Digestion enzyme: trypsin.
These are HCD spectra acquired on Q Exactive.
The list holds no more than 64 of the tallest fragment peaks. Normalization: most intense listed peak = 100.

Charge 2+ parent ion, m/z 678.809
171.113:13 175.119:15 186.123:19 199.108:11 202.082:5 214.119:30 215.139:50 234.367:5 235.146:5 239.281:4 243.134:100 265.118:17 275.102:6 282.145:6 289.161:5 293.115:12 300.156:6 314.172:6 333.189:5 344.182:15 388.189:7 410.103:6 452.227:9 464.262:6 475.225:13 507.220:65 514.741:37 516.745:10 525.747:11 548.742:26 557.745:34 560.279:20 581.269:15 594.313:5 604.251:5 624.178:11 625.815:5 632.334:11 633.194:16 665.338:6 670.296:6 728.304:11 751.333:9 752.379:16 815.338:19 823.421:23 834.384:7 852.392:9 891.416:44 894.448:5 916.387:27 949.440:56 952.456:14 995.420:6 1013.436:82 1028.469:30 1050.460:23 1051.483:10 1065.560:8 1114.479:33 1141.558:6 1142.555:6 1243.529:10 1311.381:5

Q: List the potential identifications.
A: IETPTSM[Oxidation]EYNR
Probability correct: 0.99

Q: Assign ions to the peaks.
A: y1 (175.119), y2 (289.161), y3 (452.227), y4 (581.269), y5 (728.304), y6 (815.338), y7 (916.387), y8 (1013.436), y8++ (507.220), y9 (1114.479), y9++ (557.745), y10 (1243.529), b2 (243.134), b3 (344.182), y6-CH4SO (751.333), y8-CH4SO (949.440), y8-H2O (995.420), y8-CH4SO++ (475.225), y9-CH4SO++ (525.747), y9-H2O++ (548.742), a2 (215.139), p-NH3++ (670.296), int(TP-CO) (171.113), int(TP) (199.108), int(EY-CO) (265.118), int(EY-H2O) (275.102), int(TPT-H2O) (282.145), int(EY) (293.115), int(TPT) (300.156)

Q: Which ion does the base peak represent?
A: The ion b2 accounts for m/z 243.134: the first 2 residues (IE), charge 1+.

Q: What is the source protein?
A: 2-oxoglutarate dehydrogenase, mitochondrial (LOC104213194, A0A1U7V7J1, Nicotiana sylvestris), residues 223 to 233 (shared; other genes: 2).

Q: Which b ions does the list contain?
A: b2 and b3.